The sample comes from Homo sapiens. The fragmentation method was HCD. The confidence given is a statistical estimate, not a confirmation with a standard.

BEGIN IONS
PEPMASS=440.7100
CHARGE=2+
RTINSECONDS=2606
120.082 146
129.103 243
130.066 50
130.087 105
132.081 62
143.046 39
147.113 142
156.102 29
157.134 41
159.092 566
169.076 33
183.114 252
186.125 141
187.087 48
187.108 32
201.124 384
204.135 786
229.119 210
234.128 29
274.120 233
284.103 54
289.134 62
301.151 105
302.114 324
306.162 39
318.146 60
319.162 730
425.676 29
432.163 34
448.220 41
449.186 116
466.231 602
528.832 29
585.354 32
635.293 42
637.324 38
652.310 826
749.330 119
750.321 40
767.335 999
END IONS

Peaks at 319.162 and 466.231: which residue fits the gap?
Here the gap is 147.069, a match for phenylalanine (F) with its residue mass of 147.068.

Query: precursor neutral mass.
Evaluating 2 × (m/z − 1.00728) gives 879.405 Da.

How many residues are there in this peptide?
It has 7 residues.

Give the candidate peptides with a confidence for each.
  IDWFDGK (fairly confident, 90%)

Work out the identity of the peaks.
* 767.335 = y6
* 652.310 = y5
* 204.135 = y2
* 319.162 = y3
* 466.231 = y4
* 159.092 = W immonium
* 201.124 = a2
* 302.114 = internal DW
* 129.103 = y1-H2O
* 274.120 = internal DW-CO
* 229.119 = b2
* 120.082 = F immonium
* 147.113 = y1
* 186.125 = y2-H2O
* 749.330 = y6-H2O
* 449.186 = internal DWF
* 301.151 = y3-H2O
* 130.087 = y1-NH3
* 318.146 = y5-NH3++
* 448.220 = y4-H2O
* 187.108 = y2-NH3

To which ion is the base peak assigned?
m/z 767.335, ion y6, the last 6 residues (DWFDGK), charge 1+.